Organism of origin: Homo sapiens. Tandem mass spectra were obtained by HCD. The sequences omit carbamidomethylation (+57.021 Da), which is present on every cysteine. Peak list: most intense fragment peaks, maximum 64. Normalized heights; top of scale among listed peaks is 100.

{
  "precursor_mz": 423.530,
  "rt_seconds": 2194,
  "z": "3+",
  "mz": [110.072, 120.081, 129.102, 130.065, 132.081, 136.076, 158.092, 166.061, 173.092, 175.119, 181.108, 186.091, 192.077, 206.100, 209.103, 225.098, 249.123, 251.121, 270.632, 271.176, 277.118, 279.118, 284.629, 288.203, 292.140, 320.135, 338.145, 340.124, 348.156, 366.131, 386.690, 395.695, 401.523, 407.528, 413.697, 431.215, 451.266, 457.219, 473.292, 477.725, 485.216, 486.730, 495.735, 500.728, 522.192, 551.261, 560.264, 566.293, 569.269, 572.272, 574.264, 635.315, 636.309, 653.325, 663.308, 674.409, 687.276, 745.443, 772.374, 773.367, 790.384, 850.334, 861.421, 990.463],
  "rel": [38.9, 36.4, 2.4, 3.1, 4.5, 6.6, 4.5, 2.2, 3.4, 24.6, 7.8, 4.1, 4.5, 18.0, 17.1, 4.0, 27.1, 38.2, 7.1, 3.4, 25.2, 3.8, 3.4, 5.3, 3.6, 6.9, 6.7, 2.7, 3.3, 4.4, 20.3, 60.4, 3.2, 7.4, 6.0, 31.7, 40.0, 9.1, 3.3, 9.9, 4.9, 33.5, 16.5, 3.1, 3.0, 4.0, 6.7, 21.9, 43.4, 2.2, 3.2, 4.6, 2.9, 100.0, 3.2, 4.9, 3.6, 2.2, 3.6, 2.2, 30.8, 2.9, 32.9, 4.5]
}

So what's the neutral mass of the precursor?
1267.568 Da, the result of (m/z minus 1.00728) times 3.

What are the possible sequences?
MFEAHSDYIR, probability 99%

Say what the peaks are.
653.325 y5, 395.695 y6++, 569.269 y9++, 451.266 y3, 110.072 imm H, 251.121 a2, 120.081 imm F, 486.730 y8-H2O++, 861.421 y7, 431.215 y7++, 790.384 y6, 249.123 int FE-CO, 277.118 int FE, 175.119 y1, 566.293 y4, 386.690 y6-H2O++, 209.103 int AH, 495.735 y8++, 181.108 int AH-CO, 320.135 int EAH-H2O, 560.264 y9-H2O++, 338.145 int EAH, 136.076 imm Y, 288.203 y2, 485.216 int FEAH, 635.315 y5-H2O, 990.463 y8, 158.092 y1-NH3, 366.131 int SDY, 225.098 int HS, 279.118 b2, 772.374 y6-H2O, 271.176 y2-NH3, 348.156 int FEA, 340.124 int HSD